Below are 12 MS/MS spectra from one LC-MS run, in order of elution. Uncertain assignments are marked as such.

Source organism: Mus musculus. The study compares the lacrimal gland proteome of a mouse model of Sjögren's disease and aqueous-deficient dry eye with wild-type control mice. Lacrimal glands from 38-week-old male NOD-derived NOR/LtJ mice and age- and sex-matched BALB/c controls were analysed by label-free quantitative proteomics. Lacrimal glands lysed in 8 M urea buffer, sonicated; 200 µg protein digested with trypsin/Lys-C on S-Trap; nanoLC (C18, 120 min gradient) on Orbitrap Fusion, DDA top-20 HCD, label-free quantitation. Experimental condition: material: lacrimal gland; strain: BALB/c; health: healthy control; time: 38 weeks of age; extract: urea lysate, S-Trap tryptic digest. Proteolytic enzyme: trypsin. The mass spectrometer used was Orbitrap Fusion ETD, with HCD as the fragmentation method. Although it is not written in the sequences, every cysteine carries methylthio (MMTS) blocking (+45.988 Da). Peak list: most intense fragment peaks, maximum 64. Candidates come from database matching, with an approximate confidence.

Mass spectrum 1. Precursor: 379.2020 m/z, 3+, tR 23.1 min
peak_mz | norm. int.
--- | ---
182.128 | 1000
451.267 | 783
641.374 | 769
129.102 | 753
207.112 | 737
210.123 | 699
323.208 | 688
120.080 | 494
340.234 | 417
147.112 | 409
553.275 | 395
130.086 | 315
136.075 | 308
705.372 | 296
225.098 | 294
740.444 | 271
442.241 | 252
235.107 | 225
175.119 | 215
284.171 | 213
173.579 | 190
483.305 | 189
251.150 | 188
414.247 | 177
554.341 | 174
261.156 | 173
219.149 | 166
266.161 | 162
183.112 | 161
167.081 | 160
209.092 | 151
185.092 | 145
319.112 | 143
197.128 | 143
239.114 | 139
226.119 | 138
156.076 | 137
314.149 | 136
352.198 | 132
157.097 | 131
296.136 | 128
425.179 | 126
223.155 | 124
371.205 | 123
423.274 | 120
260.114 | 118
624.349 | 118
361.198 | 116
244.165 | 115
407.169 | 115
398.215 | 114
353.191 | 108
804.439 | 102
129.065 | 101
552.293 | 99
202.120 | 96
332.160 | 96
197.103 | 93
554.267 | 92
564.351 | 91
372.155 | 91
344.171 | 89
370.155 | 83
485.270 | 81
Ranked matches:
#1 PSFVSAM(ox)RPK - 98%
Formula: C50H82N14O14S | Mass error: -1.2 ppm | Bonds covered: 5 of 9 | Protein: Carboxylesterase 1D (Ces1d, Q8VCT4) | Residues: 451-460 | Order not shown by the fragments: P1-S2, S5-R8
Assignments:
* 147.112 = y1
* 244.165 = y2
* 705.372 = y6
* 353.191 = y6^2+
* 804.439 = y7
* 185.092 = b2
* 332.160 = b3
* 129.102 = y1-H2O
* 130.086 = y1-NH3
* 483.305 = y4-CH4SO
* 554.341 = y5-CH4SO
* 641.374 = y6-CH4SO
* 740.444 = y7-CH4SO
* 167.081 = b2-H2O
* 314.149 = b3-H2O
* 157.097 = a2
* 120.080 = imm. F

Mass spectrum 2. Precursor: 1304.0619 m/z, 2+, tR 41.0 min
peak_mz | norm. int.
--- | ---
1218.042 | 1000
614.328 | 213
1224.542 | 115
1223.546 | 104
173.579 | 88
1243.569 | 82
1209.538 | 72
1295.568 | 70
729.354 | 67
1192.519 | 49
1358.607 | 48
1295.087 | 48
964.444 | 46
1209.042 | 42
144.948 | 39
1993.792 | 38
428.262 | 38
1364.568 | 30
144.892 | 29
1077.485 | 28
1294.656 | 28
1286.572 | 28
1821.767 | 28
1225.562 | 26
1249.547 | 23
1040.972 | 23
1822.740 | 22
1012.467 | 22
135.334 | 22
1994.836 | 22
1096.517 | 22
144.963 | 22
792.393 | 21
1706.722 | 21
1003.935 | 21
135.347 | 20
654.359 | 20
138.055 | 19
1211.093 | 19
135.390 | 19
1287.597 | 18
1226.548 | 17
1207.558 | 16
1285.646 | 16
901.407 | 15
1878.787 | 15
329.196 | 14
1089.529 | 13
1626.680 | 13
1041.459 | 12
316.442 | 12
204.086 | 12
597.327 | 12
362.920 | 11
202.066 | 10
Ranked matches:
#1 GDP(ox)GPSGPP(ox)GIP(ox)GDDGERGDDGEVGPR - 35%
Assignments:
* 329.196 = y3
* 428.262 = y4
* 614.328 = y6
* 729.354 = y7
* 901.407 = y9
* 1243.569 = y12
* 1358.607 = y13
* 1012.467 = y20^2+
* 1040.972 = y21^2+
* 1218.042 = y25^2+
* 964.444 = b11
* 1077.485 = b12
* 1249.547 = b14
* 1364.568 = b15
* 1706.722 = b18
* 1878.787 = b20
* 1993.792 = b21
* 1225.562 = y12-H2O
* 1226.548 = y12-NH3
* 1626.680 = y16-NH3
* 1003.935 = y20-NH3^2+
* 1209.042 = y25-H2O^2+
* 1209.538 = y25-NH3^2+
* 1295.087 = precursor-H2O^2+
* 1295.568 = precursor-NH3^2+

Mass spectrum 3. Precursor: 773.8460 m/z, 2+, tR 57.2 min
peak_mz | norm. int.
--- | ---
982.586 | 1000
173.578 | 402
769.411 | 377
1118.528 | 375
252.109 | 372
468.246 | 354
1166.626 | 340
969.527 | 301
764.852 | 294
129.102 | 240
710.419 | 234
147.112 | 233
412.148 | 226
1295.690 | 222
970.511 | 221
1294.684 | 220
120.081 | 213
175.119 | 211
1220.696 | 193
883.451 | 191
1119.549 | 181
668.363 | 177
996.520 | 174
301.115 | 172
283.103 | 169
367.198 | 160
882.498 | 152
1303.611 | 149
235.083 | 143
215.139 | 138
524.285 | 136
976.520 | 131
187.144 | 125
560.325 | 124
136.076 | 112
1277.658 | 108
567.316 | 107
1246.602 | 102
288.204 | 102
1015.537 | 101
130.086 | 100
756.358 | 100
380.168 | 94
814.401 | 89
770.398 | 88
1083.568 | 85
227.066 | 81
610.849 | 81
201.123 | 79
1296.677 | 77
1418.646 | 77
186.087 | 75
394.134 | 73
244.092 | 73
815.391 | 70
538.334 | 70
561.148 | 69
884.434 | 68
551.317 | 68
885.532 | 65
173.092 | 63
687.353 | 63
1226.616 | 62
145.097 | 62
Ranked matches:
#1 QN(deam)GQCSLTTVTGYK - 98%
Formula: C63H103N17O24S2 | Mass error: -1.9 ppm | Bonds covered: 12 of 13 | Order not shown by the fragments: G12-Y13
Assignments:
* 147.112 = y1
* 367.198 = y3
* 468.246 = y4
* 567.316 = y5
* 668.363 = y6
* 769.411 = y7
* 882.498 = y8
* 969.527 = y9
* 1118.528 = y10
* 1246.602 = y11
* 1303.611 = y12
* 1418.646 = y13
* 244.092 = b2
* 301.115 = b3
* 129.102 = y1-H2O
* 130.086 = y1-NH3
* 227.066 = b2-NH3
* 283.103 = b3-H2O
* 412.148 = b4-NH3
* 561.148 = b5-NH3
* 764.852 = precursor-H2O^2+
* 136.076 = imm. Y

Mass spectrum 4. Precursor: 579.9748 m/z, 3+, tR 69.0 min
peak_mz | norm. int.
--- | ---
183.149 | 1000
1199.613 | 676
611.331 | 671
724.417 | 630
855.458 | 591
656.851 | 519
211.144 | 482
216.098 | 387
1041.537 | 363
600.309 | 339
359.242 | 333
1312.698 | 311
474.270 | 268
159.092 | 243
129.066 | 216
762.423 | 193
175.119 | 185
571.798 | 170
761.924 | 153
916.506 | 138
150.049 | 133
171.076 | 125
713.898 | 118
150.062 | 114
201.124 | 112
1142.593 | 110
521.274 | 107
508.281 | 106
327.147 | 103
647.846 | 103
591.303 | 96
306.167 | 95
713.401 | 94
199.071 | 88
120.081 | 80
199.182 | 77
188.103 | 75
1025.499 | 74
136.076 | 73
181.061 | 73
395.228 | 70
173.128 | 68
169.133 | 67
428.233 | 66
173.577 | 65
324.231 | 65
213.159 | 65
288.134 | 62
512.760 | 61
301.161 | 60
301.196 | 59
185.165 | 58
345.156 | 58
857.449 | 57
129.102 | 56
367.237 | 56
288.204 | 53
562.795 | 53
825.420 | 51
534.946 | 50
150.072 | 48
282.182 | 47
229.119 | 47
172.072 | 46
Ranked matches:
#1 TNPILGTWMLHDAIR - 75%
Assignments:
* 175.119 = y1
* 288.204 = y2
* 359.242 = y3
* 474.270 = y4
* 611.331 = y5
* 306.167 = y5^2+
* 724.417 = y6
* 855.458 = y7
* 428.233 = y7^2+
* 1041.537 = y8
* 521.274 = y8^2+
* 1142.593 = y9
* 571.798 = y9^2+
* 1199.613 = y10
* 600.309 = y10^2+
* 1312.698 = y11
* 656.851 = y11^2+
* 713.401 = y12^2+
* 761.924 = y13^2+
* 508.281 = y13^3+
* 216.098 = b2
* 512.760 = y8-NH3^2+
* 562.795 = y9-H2O^2+
* 591.303 = y10-H2O^2+
* 647.846 = y11-H2O^2+
* 199.071 = b2-NH3
* 188.103 = a2
* 183.149 = PI-CO internal
* 211.144 = PI internal
* 324.231 = PIL internal
* 327.147 = GTW-H2O internal
* 345.156 = GTW internal
* 159.092 = imm. W
* 713.898 = y12^2+ isotope
* 762.423 = y13^2+ isotope

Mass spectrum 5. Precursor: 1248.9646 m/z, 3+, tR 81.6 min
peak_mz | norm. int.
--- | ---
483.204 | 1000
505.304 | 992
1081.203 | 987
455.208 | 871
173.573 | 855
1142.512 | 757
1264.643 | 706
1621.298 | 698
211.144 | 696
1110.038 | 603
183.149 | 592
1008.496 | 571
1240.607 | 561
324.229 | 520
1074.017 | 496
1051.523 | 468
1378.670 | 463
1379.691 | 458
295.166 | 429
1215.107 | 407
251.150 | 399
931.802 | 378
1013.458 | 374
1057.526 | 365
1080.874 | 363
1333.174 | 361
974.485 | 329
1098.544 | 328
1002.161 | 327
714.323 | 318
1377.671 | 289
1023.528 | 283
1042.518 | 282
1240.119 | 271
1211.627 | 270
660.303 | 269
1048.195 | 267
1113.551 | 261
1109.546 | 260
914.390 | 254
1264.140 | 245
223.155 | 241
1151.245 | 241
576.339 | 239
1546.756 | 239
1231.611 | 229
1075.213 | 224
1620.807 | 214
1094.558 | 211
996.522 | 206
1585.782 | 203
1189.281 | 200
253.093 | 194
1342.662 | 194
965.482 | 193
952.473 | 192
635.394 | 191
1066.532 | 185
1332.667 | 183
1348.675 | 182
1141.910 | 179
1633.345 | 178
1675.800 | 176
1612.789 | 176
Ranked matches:
#1 VMDHPGNYVEPTIVTGLAHDAPIVHQETFAPILY - 90%
Formula: C172H258N42O50S | Mass error: +1.7 ppm | Bonds covered: 11 of 33 | Protein: Alpha-aminoadipic semialdehyde dehydrogenase (Aldh7a1, Q9DBF1) | Residues: 401-434 | Order not shown by the fragments: V1-H4, P5-Y8, P11-D20, P22-V24, Q26-F29, P31-I32, L33-Y34
Assignments:
* 295.166 = y2
* 505.304 = y4
* 576.339 = y5
* 483.204 = b4
* 914.390 = b8
* 1013.458 = b9
* 1142.512 = b10
* 1074.017 = b20^2+
* 1109.546 = b21^2+
* 1264.140 = b24^2+
* 1332.667 = b25^2+
* 1620.807 = b30^2+
* 455.208 = a4
* 324.229 = PIL internal
* 660.303 = PGNYVE internal
* 1110.038 = b21^2+ isotope
* 1264.643 = b24^2+ isotope
* 1333.174 = b25^2+ isotope
* 1621.298 = b30^2+ isotope

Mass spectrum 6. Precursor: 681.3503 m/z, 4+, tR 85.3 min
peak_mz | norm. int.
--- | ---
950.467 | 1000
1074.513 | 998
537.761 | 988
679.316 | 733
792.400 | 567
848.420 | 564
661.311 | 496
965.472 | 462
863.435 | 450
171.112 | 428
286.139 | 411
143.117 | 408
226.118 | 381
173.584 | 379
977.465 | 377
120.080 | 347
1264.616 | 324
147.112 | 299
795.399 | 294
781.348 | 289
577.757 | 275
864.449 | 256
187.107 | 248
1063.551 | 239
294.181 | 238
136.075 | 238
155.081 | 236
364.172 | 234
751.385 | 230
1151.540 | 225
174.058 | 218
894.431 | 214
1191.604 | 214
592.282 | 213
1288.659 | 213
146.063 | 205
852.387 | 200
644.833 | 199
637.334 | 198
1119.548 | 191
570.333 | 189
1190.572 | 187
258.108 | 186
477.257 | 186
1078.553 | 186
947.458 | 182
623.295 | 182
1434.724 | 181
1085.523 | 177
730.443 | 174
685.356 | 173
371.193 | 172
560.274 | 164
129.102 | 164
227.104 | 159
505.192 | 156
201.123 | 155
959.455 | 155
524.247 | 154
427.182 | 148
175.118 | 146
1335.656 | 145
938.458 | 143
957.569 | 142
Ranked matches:
#1 IADALASAAGHLDDLPGALSALSDLHAH - 90%
Formula: C118H188N34O40 | Mass error: -0.0 ppm | Bonds covered: 11 of 27 | Protein: Alpha-globin (Hbat1, A8DUV1) | Residues: 63-90 | Order not shown by the fragments: I1-A4, L5-L15, G17-A18, H26-H28
Assignments:
* 364.172 = y3
* 477.257 = y4
* 592.282 = y5
* 679.316 = y6
* 792.400 = y7
* 863.435 = y8
* 950.467 = y9
* 1063.551 = y10
* 1191.604 = y12
* 1288.659 = y13
* 644.833 = y13^2+
* 371.193 = b4
* 1434.724 = b15
* 226.118 = PGA internal
* 258.108 = ADA internal

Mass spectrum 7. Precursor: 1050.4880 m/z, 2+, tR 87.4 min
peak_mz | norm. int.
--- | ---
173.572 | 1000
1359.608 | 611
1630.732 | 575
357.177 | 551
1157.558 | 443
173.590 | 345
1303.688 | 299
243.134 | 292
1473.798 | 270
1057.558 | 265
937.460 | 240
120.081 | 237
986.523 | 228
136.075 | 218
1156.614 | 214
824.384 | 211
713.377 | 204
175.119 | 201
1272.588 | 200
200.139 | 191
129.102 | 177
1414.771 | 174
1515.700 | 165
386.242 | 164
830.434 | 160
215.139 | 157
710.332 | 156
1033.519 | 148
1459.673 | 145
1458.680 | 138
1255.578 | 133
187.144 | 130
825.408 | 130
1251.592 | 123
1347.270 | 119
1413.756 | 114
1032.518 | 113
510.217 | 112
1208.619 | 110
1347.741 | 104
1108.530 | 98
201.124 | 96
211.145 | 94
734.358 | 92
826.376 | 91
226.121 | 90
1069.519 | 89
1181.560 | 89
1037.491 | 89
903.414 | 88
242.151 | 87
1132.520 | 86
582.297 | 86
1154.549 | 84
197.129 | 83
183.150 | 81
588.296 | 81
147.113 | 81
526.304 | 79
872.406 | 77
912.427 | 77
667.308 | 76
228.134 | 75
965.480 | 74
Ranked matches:
#1 LENIN(deam)GVSDGYLNSLCSVR - 90%
Formula: C87H142N24O32S2 | Mass error: -2.3 ppm | Bonds covered: 13 of 18 | Protein: Desmoplakin (Dsp, E9Q557) | Residues: 765-783 | Order not shown by the fragments: L1-E2, G10-Y11, S14-L15, C16-V18
Assignments:
* 175.119 = y1
* 510.217 = y4
* 710.332 = y6
* 824.384 = y7
* 937.460 = y8
* 1157.558 = y10
* 1272.588 = y11
* 1359.608 = y12
* 1458.680 = y13
* 1515.700 = y14
* 1630.732 = y15
* 872.406 = y16^2+
* 243.134 = b2
* 357.177 = b3
* 1459.673 = b14-H2O
* 215.139 = a2
* 136.075 = imm. Y

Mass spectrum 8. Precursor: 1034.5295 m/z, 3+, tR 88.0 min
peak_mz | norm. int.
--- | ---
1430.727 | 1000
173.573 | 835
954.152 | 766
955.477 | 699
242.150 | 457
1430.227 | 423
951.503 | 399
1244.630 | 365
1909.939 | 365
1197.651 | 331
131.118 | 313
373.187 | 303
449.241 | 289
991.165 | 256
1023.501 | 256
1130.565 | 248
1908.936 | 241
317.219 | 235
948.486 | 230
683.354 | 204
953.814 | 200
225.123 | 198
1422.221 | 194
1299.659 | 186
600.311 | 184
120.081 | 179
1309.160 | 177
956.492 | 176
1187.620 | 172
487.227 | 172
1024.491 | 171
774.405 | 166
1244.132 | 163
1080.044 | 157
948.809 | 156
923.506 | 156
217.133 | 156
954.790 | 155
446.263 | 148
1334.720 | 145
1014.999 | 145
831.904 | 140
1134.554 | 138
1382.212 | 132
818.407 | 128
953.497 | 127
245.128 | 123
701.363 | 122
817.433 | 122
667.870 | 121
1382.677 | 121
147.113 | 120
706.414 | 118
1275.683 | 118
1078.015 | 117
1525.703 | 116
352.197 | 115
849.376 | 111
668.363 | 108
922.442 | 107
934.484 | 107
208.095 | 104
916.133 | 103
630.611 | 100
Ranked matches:
#1 IQPFQNLTLHPACSGLHYSLQLFEGLK at M+1 - 80%
#2 IQPFQN(deam)LTLHPACSGLHYSLQLFEGLK - 5%
Either deamidation, or the instrument picked a heavier isotope.
Assignments (top candidate):
* 147.113 = y1
* 317.219 = y3
* 446.263 = y4
* 706.414 = y6
* 1197.651 = y10
* 1334.720 = y11
* 1908.936 = y17
* 1023.501 = y18^2+
* 1080.044 = y19^2+
* 1130.565 = y20^2+
* 1244.132 = y22^2+
* 1430.227 = y25^2+
* 953.814 = y25^3+
* 242.150 = b2
* 1014.999 = y18-NH3^2+
* 1299.659 = y23-NH3^2+
* 225.123 = b2-NH3
* 352.197 = TLH internal
* 373.187 = QPF internal
* 487.227 = PFQN internal
* 600.311 = PFQNL internal
* 701.363 = PFQNLT internal
* 120.081 = imm. F
* 954.152 = y25^3+ isotope
* 1244.630 = y22^2+ isotope
* 1430.727 = y25^2+ isotope
* 1909.939 = y17 isotope

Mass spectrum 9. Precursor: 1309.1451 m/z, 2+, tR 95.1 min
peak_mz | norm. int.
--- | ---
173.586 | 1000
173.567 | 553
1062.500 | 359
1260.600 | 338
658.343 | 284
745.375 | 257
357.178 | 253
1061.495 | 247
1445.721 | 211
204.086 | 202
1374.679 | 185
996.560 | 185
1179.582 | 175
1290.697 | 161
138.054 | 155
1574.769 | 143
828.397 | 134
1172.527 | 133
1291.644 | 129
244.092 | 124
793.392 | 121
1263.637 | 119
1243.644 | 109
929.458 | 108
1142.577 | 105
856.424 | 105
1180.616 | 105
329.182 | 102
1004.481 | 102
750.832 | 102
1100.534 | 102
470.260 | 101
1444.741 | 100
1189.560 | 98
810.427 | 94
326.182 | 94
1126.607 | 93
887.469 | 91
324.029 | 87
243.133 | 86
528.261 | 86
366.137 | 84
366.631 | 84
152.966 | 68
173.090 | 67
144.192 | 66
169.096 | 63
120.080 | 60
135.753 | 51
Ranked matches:
#1 DAGIITQETLEALAQGMQSPDEVAK at M+2 - 90%
Formula: C110H183N29O42S | Bonds covered: 11 of 24 | Protein: Epiplakin (Eppk1, Q8R0W0) | Residues: 1218-1242 | Order not shown by the fragments: D1-G3, T6-E8, L10-L13, M17-Q18, P20-K25
Assignments:
* 658.343 = y6
* 745.375 = y7
* 1004.481 = y9
* 1061.495 = y10
* 1189.560 = y11
* 1260.600 = y12
* 244.092 = b3
* 357.178 = b4
* 470.260 = b5
* 828.397 = b8
* 929.458 = b9
* 1172.527 = y11-NH3
* 329.182 = a4
* 1062.500 = y10 isotope

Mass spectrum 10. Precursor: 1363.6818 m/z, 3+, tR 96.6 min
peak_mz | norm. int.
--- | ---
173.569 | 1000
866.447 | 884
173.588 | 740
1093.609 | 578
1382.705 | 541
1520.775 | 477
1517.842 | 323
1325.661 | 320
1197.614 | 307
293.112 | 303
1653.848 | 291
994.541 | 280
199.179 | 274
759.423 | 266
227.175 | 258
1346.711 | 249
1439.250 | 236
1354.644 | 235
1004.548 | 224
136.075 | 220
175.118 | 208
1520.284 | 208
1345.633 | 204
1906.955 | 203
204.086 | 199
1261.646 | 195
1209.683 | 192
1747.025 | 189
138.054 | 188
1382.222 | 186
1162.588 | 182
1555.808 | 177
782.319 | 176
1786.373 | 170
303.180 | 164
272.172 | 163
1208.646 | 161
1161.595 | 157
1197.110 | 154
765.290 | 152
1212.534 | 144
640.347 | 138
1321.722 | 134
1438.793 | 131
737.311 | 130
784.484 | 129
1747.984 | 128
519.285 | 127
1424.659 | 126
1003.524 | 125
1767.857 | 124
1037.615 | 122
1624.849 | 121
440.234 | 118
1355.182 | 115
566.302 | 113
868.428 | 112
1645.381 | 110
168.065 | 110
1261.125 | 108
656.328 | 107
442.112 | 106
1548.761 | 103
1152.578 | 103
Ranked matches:
#1 LLYECNPVAYIIEQAGGMATTGTQPVLDVKPESIHQR at M+1 - 99%
Formula: C179H287N47O56S3 | Bonds covered: 22 of 36 | Protein: Fructose-1,6-bisphosphatase isozyme 2 (Fbp2, P70695) | Residues: 278-314 | Order not shown by the fragments: Y3-E4, C5-N6, P7-V8, G16-A19, T20-Q24, P25-V26, P31-E32, S33-I34
Assignments:
* 175.118 = y1
* 303.180 = y2
* 440.234 = y3
* 640.347 = y5
* 866.447 = y7
* 994.541 = y8
* 1093.609 = y9
* 1208.646 = y10
* 1321.722 = y11
* 1517.842 = y13
* 759.423 = y13^2+
* 1003.524 = y18^2+
* 1161.595 = y22^2+
* 1197.110 = y23^2+
* 1261.125 = y24^2+
* 1325.661 = y25^2+
* 1382.222 = y26^2+
* 1520.284 = y28^2+
* 1555.808 = y29^2+
* 1653.848 = y31^2+
* 227.175 = b2
* 519.285 = b4
* 782.319 = b6
* 1212.534 = b10
* 1152.578 = y22-H2O^2+
* 765.290 = b6-NH3
* 199.179 = a2
* 293.112 = YE internal
* 442.112 = YEC internal
* 136.075 = imm. Y
* 1197.614 = y23^2+ isotope
* 1520.775 = y28^2+ isotope

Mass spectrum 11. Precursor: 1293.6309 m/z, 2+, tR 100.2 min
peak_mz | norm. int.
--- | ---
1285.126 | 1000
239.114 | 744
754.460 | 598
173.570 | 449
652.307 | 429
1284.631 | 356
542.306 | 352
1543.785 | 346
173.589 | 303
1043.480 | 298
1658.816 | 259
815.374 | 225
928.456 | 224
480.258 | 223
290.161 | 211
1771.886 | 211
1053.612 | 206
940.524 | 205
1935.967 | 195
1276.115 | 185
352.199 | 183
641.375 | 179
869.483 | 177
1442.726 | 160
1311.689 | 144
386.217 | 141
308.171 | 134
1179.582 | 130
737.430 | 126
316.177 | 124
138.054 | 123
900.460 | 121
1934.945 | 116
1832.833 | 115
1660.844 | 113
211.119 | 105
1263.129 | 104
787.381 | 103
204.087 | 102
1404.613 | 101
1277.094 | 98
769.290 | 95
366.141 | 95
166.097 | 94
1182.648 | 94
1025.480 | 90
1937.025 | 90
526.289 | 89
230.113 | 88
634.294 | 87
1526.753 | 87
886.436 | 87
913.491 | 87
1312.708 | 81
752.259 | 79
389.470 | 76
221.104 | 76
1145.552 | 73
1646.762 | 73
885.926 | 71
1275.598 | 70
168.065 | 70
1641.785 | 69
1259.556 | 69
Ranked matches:
#1 HTIQGDYIDTMEEIADLVGVRPN - 99%
Formula: C111H176N30O39S | Mass error: +1.6 ppm | Bonds covered: 19 of 22 | Protein: Flavin-containing monooxygenase 5 (Fmo5, P97872) | Residues: 426-448 | Order not shown by the fragments: H1-T2, G19-V20, P22-N23
Assignments:
* 230.113 = y2
* 386.217 = y3
* 542.306 = y5
* 641.375 = y6
* 754.460 = y7
* 869.483 = y8
* 940.524 = y9
* 1053.612 = y10
* 1182.648 = y11
* 1311.689 = y12
* 1442.726 = y13
* 1543.785 = y14
* 1658.816 = y15
* 1771.886 = y16
* 886.436 = y16^2+
* 1934.945 = y17
* 1025.480 = y18^2+
* 239.114 = b2
* 352.199 = b3
* 480.258 = b4
* 652.307 = b6
* 815.374 = b7
* 928.456 = b8
* 1043.480 = b9
* 1404.613 = b12
* 1646.762 = b14
* 1832.833 = b16
* 737.430 = y7-NH3
* 1526.753 = y14-NH3
* 1641.785 = y15-NH3
* 221.104 = b2-H2O
* 634.294 = b6-H2O
* 211.119 = a2
* 787.381 = a7
* 900.460 = a8
* 1284.631 = precursor-H2O^2+
* 1285.126 = precursor-NH3^2+

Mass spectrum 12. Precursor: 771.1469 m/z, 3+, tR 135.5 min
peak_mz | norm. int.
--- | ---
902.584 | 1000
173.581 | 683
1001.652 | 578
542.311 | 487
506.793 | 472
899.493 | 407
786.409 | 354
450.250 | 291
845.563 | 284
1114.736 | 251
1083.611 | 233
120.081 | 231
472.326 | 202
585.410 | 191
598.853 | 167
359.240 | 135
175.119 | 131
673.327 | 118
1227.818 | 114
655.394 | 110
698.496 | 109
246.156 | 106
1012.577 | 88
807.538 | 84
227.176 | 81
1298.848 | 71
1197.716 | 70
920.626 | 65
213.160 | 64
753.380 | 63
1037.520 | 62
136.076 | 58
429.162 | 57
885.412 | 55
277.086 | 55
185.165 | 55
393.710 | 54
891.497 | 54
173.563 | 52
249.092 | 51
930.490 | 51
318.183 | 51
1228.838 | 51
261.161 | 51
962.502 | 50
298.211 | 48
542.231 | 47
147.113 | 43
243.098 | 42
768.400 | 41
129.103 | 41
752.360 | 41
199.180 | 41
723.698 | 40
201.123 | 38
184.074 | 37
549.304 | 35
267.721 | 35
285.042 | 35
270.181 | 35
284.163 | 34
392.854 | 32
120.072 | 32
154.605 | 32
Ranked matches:
#1 M(ox)EPSVLLLLALLVGFLLLLAR at M+1 - 98%
Formula: C111H192N24O26S | Bonds covered: 16 of 20 | Order not shown by the fragments: M1-E2, P3-L6
Assignments:
* 175.119 = y1
* 246.156 = y2
* 359.240 = y3
* 472.326 = y4
* 585.410 = y5
* 698.496 = y6
* 845.563 = y7
* 902.584 = y8
* 1001.652 = y9
* 1114.736 = y10
* 1227.818 = y11
* 1298.848 = y12
* 277.086 = b2
* 673.327 = b6
* 786.409 = b7
* 899.493 = b8
* 1012.577 = b9
* 1083.611 = b10
* 542.231 = b5-H2O
* 768.400 = b7-H2O
* 249.092 = a2
* 185.165 = VL-CO internal
* 199.180 = LL-CO internal
* 213.160 = VL internal
* 227.176 = LL internal
* 261.161 = FL internal
* 270.181 = LVG internal
* 284.163 = PSV internal
* 298.211 = LLA internal
* 318.183 = GFL internal
* 120.081 = imm. F